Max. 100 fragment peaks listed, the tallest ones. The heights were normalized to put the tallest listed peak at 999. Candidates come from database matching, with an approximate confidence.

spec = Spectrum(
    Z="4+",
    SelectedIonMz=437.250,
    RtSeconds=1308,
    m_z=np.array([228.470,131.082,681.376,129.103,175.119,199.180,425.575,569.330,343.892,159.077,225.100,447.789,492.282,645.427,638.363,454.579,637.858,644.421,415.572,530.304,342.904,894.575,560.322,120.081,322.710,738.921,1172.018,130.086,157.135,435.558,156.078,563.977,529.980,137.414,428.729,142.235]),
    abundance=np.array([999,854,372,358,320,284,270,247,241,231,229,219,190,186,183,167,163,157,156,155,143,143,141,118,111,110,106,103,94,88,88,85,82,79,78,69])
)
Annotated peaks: 131.082: a2, 159.077: b2, 175.119: y1, 225.100: SH internal, 322.710: y5++, 425.575: y10+++, 447.789: y7++, 454.579: y11+++, 492.282: y12+++, 529.980: y13+++, 560.322: y9-H2O++, 569.330: y9++, 637.858: y10++, 638.363: y10++ isotope, 644.421: y5, 681.376: y11++, 894.575: y7
Proposed sequence: SALLSHQDIHNKVKR, 0.99
Modified residues: none
Molecular formula: C75H128N26O22
Backbone bonds with an ion: 8 of 14
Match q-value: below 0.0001
Source protein: Zinc finger protein with KRAB and SCAN domains 8 (ZKSCAN8, Q15776)
Precursor neutral mass: 1744.971 Da
Stretches of unproven order: S1-A2, Q7-D8, I9-H10, N11-K14

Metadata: Species of origin: Homo sapiens. The digest was prepared with trypsin. The spectra come from Orbitrap Exploris 480, and fragmentation was by HCD.